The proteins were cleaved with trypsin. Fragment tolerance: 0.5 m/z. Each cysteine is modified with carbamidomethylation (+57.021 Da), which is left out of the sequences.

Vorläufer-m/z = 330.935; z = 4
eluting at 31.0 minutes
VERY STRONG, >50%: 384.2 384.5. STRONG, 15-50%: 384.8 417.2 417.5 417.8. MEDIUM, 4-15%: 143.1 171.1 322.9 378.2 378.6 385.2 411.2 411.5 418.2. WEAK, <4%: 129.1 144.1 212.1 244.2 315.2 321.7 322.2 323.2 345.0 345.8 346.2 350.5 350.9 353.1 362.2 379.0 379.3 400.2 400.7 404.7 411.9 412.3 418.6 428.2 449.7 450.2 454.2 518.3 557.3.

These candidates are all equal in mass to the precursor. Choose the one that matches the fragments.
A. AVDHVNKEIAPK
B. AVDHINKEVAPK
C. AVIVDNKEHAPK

A fits best. Matching b and y ions: 12 for A, 10 for B and 7 for C.

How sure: 99%
Fragment ions:
143.1: a2
171.1: b2
244.2: y2
315.2: y3
384.2: y10+++
400.2: y7++
417.2: y11+++
428.2: y4
449.7: y8++